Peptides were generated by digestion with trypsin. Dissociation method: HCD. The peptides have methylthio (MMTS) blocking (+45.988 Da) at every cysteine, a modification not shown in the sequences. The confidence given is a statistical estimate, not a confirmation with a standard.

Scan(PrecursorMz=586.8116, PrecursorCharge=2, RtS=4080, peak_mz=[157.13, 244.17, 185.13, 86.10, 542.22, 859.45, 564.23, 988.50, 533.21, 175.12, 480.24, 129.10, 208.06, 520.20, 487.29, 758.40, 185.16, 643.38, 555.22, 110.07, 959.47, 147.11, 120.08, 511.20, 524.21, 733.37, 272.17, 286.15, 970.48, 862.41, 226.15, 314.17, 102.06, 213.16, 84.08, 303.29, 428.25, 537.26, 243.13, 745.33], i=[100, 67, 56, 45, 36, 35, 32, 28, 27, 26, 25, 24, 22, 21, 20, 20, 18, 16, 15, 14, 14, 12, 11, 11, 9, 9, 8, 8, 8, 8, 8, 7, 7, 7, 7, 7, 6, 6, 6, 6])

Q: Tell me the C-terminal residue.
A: K (lysine).

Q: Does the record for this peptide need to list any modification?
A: No, nothing to report.

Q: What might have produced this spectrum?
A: ALETDGVSGVPK - very high, 99%

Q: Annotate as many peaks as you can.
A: 84.08 = immonium K-NH3, 86.10 = immonium L/I, 102.06 = immonium E, 129.10 = y1-H2O, 147.11 = y1, 157.13 = a2, 185.13 = b2, 226.15 = y2-H2O, 243.13 = internal-LE, 244.17 = y2, 314.17 = b3, 487.29 = y5, 643.38 = y7, 758.40 = y8, 859.45 = y9, 970.48 = y10-H2O, 988.50 = y10

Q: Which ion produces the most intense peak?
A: The peak at m/z 157.13 comes from a2, that is, the first 2 residues (AL), charge 1+, minus CO.